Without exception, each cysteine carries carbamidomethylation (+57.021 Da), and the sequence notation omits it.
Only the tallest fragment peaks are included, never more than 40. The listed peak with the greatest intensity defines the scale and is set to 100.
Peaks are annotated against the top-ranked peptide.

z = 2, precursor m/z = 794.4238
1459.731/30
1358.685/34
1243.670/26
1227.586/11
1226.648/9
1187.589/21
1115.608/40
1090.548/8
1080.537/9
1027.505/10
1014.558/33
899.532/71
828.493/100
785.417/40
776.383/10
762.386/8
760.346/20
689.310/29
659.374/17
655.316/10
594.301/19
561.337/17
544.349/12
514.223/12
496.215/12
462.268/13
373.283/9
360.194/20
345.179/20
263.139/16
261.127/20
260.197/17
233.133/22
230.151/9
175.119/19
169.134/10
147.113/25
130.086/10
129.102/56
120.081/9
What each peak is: y1 (175.119), y4 (462.268), y5 (561.337), y8 (828.493), y9 (899.532), y10 (1014.558), y11 (1115.608), y12 (1243.670), y13 (1358.685), y14 (1459.731), b2 (230.151), b3 (345.179), b6 (689.310), b7 (760.346), b10 (1027.505), y12-NH3 (1226.648), parent-H2O++ (785.417)
First choice: KTDQTDAPGIVSSLR
Match confidence: 99%
Formula: C66H114N20O25
Calculated mass: 1586.8264 Da
Mass error: +4.2 ppm
Backbone bonds with an ion: 10 of 14
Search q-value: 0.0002
Protein: Uncharacterized protein (M1SUN2)
Order not shown by the fragments: P8-I10, S12-L14

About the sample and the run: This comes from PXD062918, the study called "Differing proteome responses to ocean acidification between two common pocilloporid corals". Organism(s): Stylophora pistillata. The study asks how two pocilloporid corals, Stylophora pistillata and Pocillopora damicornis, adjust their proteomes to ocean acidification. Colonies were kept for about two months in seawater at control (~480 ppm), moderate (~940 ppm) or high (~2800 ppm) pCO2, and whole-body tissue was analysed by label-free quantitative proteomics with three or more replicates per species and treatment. Sample details: material: whole body tissue; treatment: seawater pCO2 ~940 ppm; time: 62 days; medium: seawater at 28 C; method: Q Exactive HF, label-free. Digest: trypsin. Fragmentation | HCD.